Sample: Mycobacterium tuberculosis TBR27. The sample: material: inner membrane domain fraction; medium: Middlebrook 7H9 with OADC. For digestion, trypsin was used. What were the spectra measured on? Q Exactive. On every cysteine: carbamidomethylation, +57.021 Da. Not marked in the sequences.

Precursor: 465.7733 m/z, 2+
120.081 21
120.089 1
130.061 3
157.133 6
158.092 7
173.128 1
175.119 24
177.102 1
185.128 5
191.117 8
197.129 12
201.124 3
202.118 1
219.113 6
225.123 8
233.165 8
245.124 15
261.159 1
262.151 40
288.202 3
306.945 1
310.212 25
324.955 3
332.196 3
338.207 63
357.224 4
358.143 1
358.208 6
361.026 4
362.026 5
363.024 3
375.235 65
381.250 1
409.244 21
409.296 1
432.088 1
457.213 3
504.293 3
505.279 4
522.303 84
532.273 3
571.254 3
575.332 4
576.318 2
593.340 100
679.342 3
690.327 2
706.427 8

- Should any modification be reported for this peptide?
  Yes, cyclisation to pyroglutamate on the N-terminus.

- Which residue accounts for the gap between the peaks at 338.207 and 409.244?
  The residue mass of alanine (A) is 71.037, which matches the gap of 71.037.

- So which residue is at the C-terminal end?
  R = arginine.

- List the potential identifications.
  1) [Gln->pyro-Glu]-QLIAFISR	high

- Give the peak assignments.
  593.340	y(5)
522.303	y(4)
375.235	y(3)
338.207	b(3)
262.151	y(2)
310.212	a(3)
175.119	y(1)
120.081	imm F
409.244	b(4)
245.124	y(2)-NH3
197.129	a(2)
233.165	FI-CO internal
191.117	AF-CO internal
225.123	b(2)
706.427	y(6)
158.092	y(1)-NH3
219.113	AF internal
358.208	y(3)-NH3
157.133	IA-CO internal
185.128	IA internal
505.279	y(4)-NH3
357.224	y(3)-H2O
575.332	y(5)-H2O
201.124	IS internal
332.196	IAF internal
504.293	y(4)-H2O
576.318	y(5)-NH3
381.250	a(4)
261.159	FI internal
173.128	IS-CO internal

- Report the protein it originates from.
  Exopolyphosphatase 1 (ppx1, P9WHV5), residues 242 to 249.

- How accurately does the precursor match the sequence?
  The computed m/z is 465.7740; the error is therefore -1.5 ppm.

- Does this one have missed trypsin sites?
  No missed cleavages.